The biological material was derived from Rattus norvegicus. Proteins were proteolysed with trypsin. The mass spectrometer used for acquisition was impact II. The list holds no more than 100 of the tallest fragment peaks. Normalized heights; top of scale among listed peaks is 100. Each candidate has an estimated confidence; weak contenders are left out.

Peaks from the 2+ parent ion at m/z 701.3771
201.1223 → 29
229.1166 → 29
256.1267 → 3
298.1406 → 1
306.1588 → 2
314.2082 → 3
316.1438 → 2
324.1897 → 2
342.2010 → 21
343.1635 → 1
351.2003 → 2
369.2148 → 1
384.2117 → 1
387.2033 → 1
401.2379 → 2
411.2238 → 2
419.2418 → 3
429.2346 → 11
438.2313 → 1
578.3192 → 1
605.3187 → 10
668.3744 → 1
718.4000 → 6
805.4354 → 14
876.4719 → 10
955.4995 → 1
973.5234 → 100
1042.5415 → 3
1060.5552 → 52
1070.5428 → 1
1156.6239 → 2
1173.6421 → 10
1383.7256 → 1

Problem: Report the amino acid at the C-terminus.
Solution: R = arginine.

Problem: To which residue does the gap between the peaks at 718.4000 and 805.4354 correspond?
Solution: Observed difference: 87.0354. Matching residue: serine (S). Residue mass: 87.0320.

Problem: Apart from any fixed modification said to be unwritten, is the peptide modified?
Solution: Nope.

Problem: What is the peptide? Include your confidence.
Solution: DLLSPASIWLMR
Probability: 99%

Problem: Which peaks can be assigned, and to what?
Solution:
201.12	a2+
229.12	b2+
256.13	int(SPA)
306.16	y2+
314.21	a3+
324.19	b3-H2O+
342.20	b3+
387.20	int(SIW)
401.24	a4+
411.22	b4-H2O+
419.24	y3+
429.23	b4+
578.32	y10-H2O++
605.32	y4+
668.37	int(PASIWL)
718.40	y5+
805.44	y6+
876.47	y7+
973.52	y8+
1042.54	y9-H2O+
1060.56	y9+
1156.62	y10-NH3+
1173.64	y10+